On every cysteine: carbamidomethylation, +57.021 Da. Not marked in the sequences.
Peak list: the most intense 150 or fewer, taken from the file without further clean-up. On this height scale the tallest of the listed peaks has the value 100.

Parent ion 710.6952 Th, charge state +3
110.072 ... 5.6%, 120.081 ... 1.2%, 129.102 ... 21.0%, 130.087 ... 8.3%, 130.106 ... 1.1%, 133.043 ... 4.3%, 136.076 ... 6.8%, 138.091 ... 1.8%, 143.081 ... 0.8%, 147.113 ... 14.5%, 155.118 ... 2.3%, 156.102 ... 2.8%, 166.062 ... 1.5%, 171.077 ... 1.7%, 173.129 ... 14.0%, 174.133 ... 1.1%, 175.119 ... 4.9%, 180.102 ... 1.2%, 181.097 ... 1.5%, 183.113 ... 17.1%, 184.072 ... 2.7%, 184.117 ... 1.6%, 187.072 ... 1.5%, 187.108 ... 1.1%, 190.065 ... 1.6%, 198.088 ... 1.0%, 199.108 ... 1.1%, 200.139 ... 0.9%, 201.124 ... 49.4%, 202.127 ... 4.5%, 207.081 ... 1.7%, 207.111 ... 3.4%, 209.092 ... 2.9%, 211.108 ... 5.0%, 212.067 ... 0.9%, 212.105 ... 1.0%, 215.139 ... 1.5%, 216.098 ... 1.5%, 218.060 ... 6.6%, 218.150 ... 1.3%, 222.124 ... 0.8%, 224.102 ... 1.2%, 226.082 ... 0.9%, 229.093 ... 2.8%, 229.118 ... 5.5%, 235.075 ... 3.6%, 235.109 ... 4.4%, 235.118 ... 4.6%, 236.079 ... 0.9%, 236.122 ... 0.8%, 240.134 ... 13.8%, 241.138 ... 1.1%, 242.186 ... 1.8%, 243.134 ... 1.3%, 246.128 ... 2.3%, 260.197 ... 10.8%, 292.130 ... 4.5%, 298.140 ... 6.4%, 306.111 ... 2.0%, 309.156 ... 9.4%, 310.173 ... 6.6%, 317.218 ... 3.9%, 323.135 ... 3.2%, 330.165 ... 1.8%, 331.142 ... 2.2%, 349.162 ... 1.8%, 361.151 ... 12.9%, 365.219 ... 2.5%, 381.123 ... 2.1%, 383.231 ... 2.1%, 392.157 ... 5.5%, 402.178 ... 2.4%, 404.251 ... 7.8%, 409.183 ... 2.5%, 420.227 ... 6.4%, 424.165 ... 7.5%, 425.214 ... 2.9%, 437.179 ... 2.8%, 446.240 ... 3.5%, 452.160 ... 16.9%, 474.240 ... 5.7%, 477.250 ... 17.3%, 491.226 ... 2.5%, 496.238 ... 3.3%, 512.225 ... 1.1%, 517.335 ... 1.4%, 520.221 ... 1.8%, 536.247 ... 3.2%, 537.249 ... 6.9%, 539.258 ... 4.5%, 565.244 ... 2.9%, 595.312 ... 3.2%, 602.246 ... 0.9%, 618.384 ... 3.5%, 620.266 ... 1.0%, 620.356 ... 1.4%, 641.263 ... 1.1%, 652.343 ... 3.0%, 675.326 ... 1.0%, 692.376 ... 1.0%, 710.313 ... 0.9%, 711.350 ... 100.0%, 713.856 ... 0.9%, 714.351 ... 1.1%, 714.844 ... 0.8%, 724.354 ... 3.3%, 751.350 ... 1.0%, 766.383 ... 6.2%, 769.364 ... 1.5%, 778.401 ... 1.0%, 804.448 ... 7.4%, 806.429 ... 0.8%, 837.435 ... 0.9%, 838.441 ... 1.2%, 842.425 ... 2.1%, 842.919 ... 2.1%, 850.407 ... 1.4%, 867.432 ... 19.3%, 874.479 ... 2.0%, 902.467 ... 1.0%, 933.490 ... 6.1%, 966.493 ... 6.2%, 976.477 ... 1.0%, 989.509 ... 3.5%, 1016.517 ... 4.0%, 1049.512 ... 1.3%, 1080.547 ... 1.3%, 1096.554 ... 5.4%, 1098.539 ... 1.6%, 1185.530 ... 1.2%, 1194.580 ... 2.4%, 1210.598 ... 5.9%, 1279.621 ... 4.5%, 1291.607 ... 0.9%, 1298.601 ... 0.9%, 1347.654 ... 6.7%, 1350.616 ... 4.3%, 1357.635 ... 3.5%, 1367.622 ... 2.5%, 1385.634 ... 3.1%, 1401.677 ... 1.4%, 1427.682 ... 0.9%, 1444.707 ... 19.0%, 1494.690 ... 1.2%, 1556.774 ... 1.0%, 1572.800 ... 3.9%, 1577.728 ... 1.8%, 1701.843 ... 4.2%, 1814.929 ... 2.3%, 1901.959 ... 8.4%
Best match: EVSIEKPHNYEGETISGIK (99%)
PTMs: none
Formula: C93H148N24O33
Calculated monoisotopic mass: 2129.0641 Da
Precursor mass error: -0.1 ppm
Matched intensity: 37%
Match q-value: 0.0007
Observed mass: 2129.064 Da
Annotation: a2 = 201.124; y1-H2O = 129.102; y13 = 1444.707; internal-KPHN = 477.250; y1 = 147.113; y2 = 260.197; y17 = 1901.959; y1-NH3 = 130.087; y4 = 404.251; y8 = 804.448; imm Y = 136.076; y12 = 1347.654; b3-H2O = 298.140; y9 = 933.490; y11 = 1210.598; imm H = 110.072; b2 = 229.118; y10 = 1096.554; b2-H2O = 211.108; a2 isotope = 202.127; y15 = 1701.843; b9-H2O = 1016.517; y14 = 1572.800; y3 = 317.218; y6 = 618.384; y16 = 1814.929; y15-H2O(2+) isotope = 842.919; y15-H2O(2+) = 842.425; internal-PHN = 349.162; internal-SIE = 330.165; y2-H2O = 242.186; y5 = 517.335; b13-H2O = 1494.690; internal-PHNYE = 641.263; internal-PHNY = 512.225; y13-NH3(2+) = 714.351; y1-H2O isotope = 130.106; b8-H2O = 902.467; y13-NH3 = 1427.682; y13-H2O(2+) = 713.856; y13-NH3(2+) isotope = 714.844

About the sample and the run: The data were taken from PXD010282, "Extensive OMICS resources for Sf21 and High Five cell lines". Species listed for the study: Spodoptera frugiperda and Trichoplusia ni. Recorded for this sample: strain: Sf21; material: cells; extract: tryptic peptides, high pH reversed-phase prefractionated; method: MaxQuant Andromeda peak list, HCD FTMS. The sample was digested using trypsin. Processing: isotope clusters collapsed and converted to charge 1; other peaks left as measured.